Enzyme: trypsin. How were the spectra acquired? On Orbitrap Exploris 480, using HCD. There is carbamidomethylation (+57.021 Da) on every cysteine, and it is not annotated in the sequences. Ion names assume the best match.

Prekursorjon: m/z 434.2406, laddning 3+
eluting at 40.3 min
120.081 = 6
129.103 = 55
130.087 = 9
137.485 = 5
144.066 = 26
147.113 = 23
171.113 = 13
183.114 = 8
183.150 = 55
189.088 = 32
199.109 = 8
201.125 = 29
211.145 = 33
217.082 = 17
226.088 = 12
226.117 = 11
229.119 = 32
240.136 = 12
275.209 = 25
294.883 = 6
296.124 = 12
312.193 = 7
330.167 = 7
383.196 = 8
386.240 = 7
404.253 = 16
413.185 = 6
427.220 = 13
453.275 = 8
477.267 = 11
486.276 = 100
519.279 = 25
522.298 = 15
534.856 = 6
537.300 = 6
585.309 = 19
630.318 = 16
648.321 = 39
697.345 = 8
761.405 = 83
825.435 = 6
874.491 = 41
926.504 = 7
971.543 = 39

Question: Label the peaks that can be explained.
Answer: 129.103 [y1-H2O], 130.087 [y1-NH3], 147.113 [y1], 171.113 [internal TP-CO], 183.150 [internal PL-CO], 189.088 [internal DT-CO], 199.109 [internal TP], 201.125 [a2], 211.145 [internal PL], 217.082 [internal DT], 229.119 [b2], 275.209 [y2], 312.193 [internal TPL], 330.167 [b3], 386.240 [y3-H2O], 404.253 [y3], 427.220 [b4], 453.275 [internal PLLE], 477.267 [y8-H2O²⁺], 486.276 [y8²⁺], 519.279 [y4], 522.298 [b5-H2O], 585.309 [y10-H2O²⁺], 630.318 [y5-H2O], 648.321 [y5], 697.345 [internal PLLEDE], 761.405 [y6], 874.491 [y7], 971.543 [y8]

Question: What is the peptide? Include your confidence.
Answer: IDTPLLEDEKK [0.99]

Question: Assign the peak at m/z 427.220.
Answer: Ion: b4. m/z: 427.220. Corresponds to the first 4 residues (IDTP), charge 1+.

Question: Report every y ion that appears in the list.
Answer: y1, y2, y3, y4, y5, y6, y7 and y8.